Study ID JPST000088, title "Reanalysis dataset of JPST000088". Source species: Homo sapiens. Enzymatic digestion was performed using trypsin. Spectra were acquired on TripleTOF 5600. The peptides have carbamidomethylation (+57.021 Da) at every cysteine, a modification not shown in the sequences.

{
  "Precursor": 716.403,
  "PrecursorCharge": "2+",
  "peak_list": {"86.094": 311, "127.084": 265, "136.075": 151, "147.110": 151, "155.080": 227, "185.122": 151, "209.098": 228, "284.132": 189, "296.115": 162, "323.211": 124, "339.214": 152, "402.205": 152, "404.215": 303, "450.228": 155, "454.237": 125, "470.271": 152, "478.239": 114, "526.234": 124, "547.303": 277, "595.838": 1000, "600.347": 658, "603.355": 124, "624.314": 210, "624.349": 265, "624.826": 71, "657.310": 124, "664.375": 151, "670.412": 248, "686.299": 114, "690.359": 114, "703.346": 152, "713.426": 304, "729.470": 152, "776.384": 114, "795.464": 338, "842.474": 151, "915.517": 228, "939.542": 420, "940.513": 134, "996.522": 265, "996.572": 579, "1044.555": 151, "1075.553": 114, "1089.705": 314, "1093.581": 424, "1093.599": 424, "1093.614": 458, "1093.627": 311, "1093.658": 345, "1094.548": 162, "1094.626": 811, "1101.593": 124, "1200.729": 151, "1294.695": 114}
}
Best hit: LAGPPGPELPVAGEK
Reliability: near certain, 99%
Molecular formula: C65H106N16O20 | Monoisotopic mass: 1430.7769 Da | Protein match: FYVE and coiled-coil domain-containing protein 1 (FYCO1, Q9BQS8) | Observed mass: 1430.791 Da
Peak annotations: L/I immonium (86.094), y1 (147.110), y4 (404.215), y9++ (470.271), y11++ (547.303), y12++ (595.838), y6 (600.347), y13++ (624.349), y7 (713.426), y8 (842.474), y10 (996.522), y11 (1093.581)